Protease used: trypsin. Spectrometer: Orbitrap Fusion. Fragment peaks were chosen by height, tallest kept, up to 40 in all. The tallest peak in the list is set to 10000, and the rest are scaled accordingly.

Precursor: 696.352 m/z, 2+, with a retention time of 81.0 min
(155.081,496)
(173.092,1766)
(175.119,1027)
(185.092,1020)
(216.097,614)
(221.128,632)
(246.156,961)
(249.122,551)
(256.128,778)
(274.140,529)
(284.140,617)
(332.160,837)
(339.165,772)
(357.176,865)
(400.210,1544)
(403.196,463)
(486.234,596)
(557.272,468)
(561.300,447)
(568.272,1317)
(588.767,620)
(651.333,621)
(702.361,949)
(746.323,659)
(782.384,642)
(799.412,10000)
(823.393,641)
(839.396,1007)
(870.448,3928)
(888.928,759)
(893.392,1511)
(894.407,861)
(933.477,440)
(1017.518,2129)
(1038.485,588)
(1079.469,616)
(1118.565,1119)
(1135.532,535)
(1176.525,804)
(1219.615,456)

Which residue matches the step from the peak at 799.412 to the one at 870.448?
Here the gap is 71.036, a match for alanine (A) with its residue mass of 71.037.

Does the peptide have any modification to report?
No, there is none to report.

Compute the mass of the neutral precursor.
Result 1390.689 Da; calc: (m/z − 1.00728) × 2.

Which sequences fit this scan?
TATTFAPPVMEAR [0.99]

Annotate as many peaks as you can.
155.081 -> b2-H2O | 173.092 -> b2 | 175.119 -> y1 | 221.128 -> internal-TF-CO | 246.156 -> y2 | 249.122 -> internal-TF | 256.128 -> b3-H2O | 274.140 -> b3 | 357.176 -> b4-H2O | 400.210 -> y7 2+ | 702.361 -> y6 | 782.384 -> y7-NH3 | 799.412 -> y7 | 870.448 -> y8 | 1118.565 -> y10 | 1219.615 -> y11

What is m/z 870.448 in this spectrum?
The peak at m/z 870.448 belongs to y8, i.e. the last 8 residues (APPVMEAR), charge 1+.

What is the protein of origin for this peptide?
aspartate transaminase (SPO2144, Q5LRI4, Ruegeria pomeroyi), residues 6 to 18.

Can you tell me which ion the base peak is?
For m/z 799.412, the assignment is y7: the last 7 residues (PPVMEAR), charge 1+.

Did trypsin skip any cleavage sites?
No site was missed.